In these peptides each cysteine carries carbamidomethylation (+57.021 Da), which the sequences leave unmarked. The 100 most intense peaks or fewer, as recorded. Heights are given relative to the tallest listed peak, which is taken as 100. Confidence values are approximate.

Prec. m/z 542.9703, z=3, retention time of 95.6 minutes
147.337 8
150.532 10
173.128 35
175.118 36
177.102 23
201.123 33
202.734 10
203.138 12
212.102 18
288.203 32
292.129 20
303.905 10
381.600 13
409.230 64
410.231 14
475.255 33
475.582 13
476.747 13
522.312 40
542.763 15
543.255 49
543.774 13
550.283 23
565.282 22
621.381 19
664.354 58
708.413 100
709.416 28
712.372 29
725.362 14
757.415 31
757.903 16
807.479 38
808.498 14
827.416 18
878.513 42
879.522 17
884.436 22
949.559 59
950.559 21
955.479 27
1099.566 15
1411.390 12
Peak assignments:
a2: 173.128
y1: 175.118
b2: 201.123
int. GSF: 292.129
y3: 409.230
y3 13C: 410.231
y4: 522.312
y5: 621.381
y6: 708.413
y6 13C: 709.416
y15^2: 757.415
y7: 807.479
y8: 878.513
y8 13C: 879.522
y9: 949.559
y9 13C: 950.559
Suggested sequence: ISSGSFVAAVSVLPHR
Certainty: almost certain
Mods: none
Chemical formula: C73H119N21O21
Calculated monoisotopic mass: 1625.8889 Da
Matched intensity: 53%
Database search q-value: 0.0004
Precursor neutral mass: 1625.889 Da
Residues whose order the peaks leave open: S3-V7, P14-H15

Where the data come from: Derived from Arabidopsis thaliana. The study determines the structure and flexibility of the plant TPLATE endocytic complex by integrative structural approaches including crosslinking mass spectrometry. Purified TPLATE complex crosslinked with DSSO in solution, reduced, alkylated, Trypsin/LysC digested; nanoLC on 50 cm μPAC C18 column, Orbitrap Fusion Lumos data-dependent acquisition with stepped HCD. The digestion used trypsin.